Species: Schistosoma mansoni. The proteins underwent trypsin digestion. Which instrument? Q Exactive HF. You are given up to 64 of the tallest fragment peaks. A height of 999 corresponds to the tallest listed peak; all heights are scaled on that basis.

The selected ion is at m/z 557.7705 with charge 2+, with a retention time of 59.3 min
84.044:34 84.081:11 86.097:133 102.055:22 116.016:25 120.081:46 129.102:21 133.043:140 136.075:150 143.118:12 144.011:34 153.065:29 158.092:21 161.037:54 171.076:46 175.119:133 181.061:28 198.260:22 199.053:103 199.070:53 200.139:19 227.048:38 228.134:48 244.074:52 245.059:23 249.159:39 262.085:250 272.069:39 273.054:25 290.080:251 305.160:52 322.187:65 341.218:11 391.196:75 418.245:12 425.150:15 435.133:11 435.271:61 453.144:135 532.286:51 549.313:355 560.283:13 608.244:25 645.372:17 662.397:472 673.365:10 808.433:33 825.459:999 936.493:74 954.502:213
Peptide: C(cam)EYLNLFR
Match confidence: 99%
Alternative assignments: none
Modifications: carbamidomethylation on C1 | Formula: C50H75N13O14S | Theoretical neutral mass: 1113.5277 Da | Precursor mass error: -1.1 ppm | Precursor neutral mass: 1113.526 Da | Order not fixed by the main ion series: none
Peak assignments:
84.044 34 imm. E-H2O
84.081 11 ?
86.097 133 imm. L/I
102.055 22 imm. E
116.016 25 ?
120.081 46 imm. F
129.102 21 ?
133.043 140 a1
136.075 150 imm. Y
143.118 12 ?
144.011 34 ?
153.065 29 ?
158.092 21 y1-NH3
161.037 54 ?
171.076 46 ?
175.119 133 y1
181.061 28 ?
198.260 22 ?
199.053 103 ?
199.070 53 ?
200.139 19 internal LN-CO
227.048 38 ?
228.134 48 internal LN
244.074 52 ?
245.059 23 ?
249.159 39 ?
262.085 250 a2
272.069 39 b2-H2O
273.054 25 ?
290.080 251 b2
305.160 52 y2-NH3
322.187 65 y2
341.218 11 internal LNL
391.196 75 internal YLN
418.245 12 y3-NH3
425.150 15 a3
435.133 11 b3-H2O
435.271 61 y3
453.144 135 b3
532.286 51 y4-NH3
549.313 355 y4
560.283 13 ?
608.244 25 ?
645.372 17 y5-NH3
662.397 472 y5
673.365 10 ?
808.433 33 y6-NH3
825.459 999 y6
936.493 74 y7-H2O
954.502 213 y7